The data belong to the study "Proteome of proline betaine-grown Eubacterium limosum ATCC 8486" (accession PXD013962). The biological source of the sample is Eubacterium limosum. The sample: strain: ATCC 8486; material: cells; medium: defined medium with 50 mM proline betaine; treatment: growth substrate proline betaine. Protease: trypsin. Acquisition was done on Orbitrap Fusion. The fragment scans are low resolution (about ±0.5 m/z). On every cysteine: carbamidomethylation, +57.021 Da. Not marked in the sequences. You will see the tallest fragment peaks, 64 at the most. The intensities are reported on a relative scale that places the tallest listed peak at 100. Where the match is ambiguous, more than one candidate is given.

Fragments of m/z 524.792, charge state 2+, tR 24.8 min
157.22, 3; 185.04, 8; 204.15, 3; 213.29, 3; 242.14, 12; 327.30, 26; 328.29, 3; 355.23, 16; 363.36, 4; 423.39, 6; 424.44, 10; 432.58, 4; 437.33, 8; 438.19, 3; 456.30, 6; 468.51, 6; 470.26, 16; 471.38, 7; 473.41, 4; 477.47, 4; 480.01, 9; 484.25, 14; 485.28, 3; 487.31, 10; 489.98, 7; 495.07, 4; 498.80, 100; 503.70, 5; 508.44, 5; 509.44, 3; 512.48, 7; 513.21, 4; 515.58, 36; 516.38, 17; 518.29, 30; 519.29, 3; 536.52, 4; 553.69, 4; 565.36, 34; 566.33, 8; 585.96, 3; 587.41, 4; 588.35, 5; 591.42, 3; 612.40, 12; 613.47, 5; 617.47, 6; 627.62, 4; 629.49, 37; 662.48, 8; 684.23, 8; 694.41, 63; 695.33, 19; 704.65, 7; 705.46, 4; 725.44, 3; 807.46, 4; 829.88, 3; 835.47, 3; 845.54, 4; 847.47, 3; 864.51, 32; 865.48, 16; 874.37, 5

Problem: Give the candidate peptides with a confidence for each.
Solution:
  LAGIEGAYVR (99%)

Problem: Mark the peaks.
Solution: {"b3": 242.14, "a4": 327.30, "b4": 355.23, "y3": 437.33, "y3 isotope": 438.19, "a5": 456.30, "b5": 484.25, "b5 isotope": 485.28, "y4": 508.44, "prec-H2O²⁺": 515.58, "y5": 565.36, "y5 isotope": 566.33, "b7": 612.40, "b7 isotope": 613.47, "y6": 694.41, "y6 isotope": 695.33, "y7": 807.46, "y8-NH3": 847.47, "y8": 864.51, "y8 isotope": 865.48}

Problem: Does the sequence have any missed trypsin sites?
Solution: There are none.

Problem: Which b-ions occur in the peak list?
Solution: b3, b4, b5 and b7.

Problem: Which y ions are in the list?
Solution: y3, y4, y5, y6, y7 and y8.